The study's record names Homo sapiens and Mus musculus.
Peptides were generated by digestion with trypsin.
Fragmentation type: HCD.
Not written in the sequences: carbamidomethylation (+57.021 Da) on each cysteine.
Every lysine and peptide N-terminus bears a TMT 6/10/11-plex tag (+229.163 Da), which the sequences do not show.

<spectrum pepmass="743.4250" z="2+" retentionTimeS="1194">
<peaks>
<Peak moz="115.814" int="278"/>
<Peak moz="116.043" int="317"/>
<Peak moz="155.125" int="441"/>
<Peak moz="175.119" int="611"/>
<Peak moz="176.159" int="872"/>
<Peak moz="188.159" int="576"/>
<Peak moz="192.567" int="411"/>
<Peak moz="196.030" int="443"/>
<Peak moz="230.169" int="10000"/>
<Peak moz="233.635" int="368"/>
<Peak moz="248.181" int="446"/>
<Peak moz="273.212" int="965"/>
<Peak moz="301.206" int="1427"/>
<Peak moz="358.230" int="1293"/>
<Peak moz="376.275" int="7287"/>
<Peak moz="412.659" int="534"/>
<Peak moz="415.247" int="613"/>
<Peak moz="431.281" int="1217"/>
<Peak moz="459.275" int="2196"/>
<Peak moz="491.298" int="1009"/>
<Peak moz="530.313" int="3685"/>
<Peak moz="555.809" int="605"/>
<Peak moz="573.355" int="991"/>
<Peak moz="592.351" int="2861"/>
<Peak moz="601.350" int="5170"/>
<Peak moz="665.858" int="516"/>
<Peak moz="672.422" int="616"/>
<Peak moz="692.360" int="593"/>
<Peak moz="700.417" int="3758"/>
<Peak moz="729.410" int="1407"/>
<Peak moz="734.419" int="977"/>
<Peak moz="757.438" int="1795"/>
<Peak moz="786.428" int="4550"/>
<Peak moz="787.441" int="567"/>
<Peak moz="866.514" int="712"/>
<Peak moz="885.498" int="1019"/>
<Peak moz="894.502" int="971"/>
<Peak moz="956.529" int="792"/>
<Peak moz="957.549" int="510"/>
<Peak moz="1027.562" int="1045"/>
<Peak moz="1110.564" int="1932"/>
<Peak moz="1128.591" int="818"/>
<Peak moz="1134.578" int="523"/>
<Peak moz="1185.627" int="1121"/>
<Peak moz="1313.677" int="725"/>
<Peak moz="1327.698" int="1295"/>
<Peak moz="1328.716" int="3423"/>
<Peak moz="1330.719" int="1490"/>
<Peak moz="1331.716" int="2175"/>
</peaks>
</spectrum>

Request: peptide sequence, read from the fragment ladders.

The precursor m/z of 743.4250 at charge 2+ translates to a neutral mass of 1484.835 Da.

Series: y; read from: C-terminus; start: water plus a proton (19.018):
y1 376.275: +357.257 = K(+229.16)
y2 491.298: +115.023 = D
y3 592.351: +101.053 = T
y4 729.410: +137.059 = H
y5 786.428: +57.018 = G
y6 885.498: +99.070 = V
y7 956.529: +71.031 = A
y8 1027.562: +71.033 = A
y10 1185.627: +158.065 = a gap, perhaps A + S, or G + T
Taking the last y ion from MH+ leaves 300.22 = A with the terminal +229.16

For the b series, read from the N-terminus and start from a proton (1.007):
b1 301.206: +300.199 = A with the terminal +229.16
b2 358.230: +57.024 = G
b3 459.275: +101.045 = T
b4 530.313: +71.038 = A
b5 601.350: +71.037 = A
b6 700.417: +99.067 = V
b7 757.438: +57.021 = G
b8 894.502: +137.064 = H
b10 1110.564: +216.062 = a gap, perhaps D + T, or E + S
Spacing between the final b ion and MH+ minus water: 357.27 = K(+229.16)

The match is AGTAAVGHTDK (calculated mass 1484.835 Da).

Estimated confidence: 99%
Matched peaks:
- 230.169: tag ion
- 376.275: y1
- 601.350: b5
- 786.428: y5
- 700.417: b6
- 530.313: b4
- 592.351: y3
- 459.275: b3
- 1110.564: b10
- 757.438: b7
- 301.206: b1
- 729.410: y4
- 358.230: b2
- 431.281: a3
- 1185.627: y10
- 1027.562: y8
- 885.498: y6
- 491.298: y2
- 573.355: a5
- 734.419: precursor-H2O²⁺
- 894.502: b8
- 273.212: a1
- 956.529: y7
- 672.422: a6
- 555.809: y9-H2O²⁺